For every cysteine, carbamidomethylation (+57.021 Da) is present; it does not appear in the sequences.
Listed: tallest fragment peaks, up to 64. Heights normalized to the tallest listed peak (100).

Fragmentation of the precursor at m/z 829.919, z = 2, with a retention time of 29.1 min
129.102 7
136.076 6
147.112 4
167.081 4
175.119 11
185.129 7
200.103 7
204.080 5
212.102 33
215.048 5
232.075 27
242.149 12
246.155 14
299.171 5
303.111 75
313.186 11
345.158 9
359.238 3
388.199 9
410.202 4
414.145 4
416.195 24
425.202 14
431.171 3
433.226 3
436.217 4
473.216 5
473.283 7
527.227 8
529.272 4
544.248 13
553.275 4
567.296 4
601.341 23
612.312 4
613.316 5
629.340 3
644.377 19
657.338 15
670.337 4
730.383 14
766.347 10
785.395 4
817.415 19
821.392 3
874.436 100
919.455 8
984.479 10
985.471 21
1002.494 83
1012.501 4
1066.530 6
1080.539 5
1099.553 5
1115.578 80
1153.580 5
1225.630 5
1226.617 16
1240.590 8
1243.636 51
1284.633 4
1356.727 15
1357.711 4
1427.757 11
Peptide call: ACALQLQGSEGANIAR (0.99)
Modified residues: only the fixed ones; Explained intensity: 78%; Specificity: one end was not made by the enzyme; Order not shown by the fragments: A1-C2, G11-A12
Assigned peaks: 175.119 [y1]; 246.155 [y2]; 359.238 [y3]; 473.283 [y4]; 601.341 [y6]; 730.383 [y7]; 817.415 [y8]; 874.436 [y9]; 1002.494 [y10]; 1115.578 [y11]; 1243.636 [y12]; 1356.727 [y13]; 1427.757 [y14]; 232.075 [b2]; 303.111 [b3]; 416.195 [b4]; 544.248 [b5]; 657.338 [b6]; 785.395 [b7]; 984.479 [y10-H2O]; 985.471 [y10-NH3]; 1225.630 [y12-H2O]; 1226.617 [y12-NH3]; 613.316 [y12-H2O++]; 527.227 [b5-NH3]; 204.080 [a2]; 388.199 [a4]; 629.340 [a6]; 185.129 [internal-AL]; 242.149 [internal-LQ]; 299.171 [internal-LQG]; 313.186 [internal-ALQ]; 345.158 [internal-CAL]; 473.216 [internal-CALQ]

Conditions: Proteins were subjected to digestion with trypsin. Fragmentation = HCD.